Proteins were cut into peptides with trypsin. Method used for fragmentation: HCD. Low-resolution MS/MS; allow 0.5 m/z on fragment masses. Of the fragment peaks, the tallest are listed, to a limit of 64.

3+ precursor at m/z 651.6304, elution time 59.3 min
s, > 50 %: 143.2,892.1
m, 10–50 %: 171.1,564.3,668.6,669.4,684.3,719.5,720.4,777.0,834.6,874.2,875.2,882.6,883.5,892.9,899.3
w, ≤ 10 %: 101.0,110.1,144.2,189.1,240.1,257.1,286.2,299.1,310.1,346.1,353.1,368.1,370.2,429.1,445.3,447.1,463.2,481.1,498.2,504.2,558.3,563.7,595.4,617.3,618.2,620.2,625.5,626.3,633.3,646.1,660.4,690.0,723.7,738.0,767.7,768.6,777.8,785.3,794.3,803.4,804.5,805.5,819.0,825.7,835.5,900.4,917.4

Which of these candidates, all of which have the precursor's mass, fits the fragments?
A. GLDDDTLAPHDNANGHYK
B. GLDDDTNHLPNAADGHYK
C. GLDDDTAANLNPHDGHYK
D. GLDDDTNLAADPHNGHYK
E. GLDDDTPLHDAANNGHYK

Pick E, GLDDDTPLHDAANNGHYK. Matched b and y ions: 13 for A, 14 for B, 12 for C, 12 for D and 16 for E.

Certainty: 0.99
Peaks accounted for: 110.1 H immonium | 143.2 a(2) | 171.1 b(2) | 286.2 b(3) | 310.1 y(2) | 447.1 y(3) | 498.2 b(5)-H2O | 504.2 y(4) | 563.7 y(10)(2+) | 617.3 b(6) | 618.2 y(5) | 620.2 y(11)(2+) | 668.6 b(13)(2+) or y(12)(2+) | 719.5 y(13)(2+) | 777.0 y(14)(2+) | 785.3 y(7)-H2O | 803.4 y(7) | 804.5 y(7) M+1 | 834.6 y(15)(2+) | 874.2 y(8) | 892.1 y(16)(2+)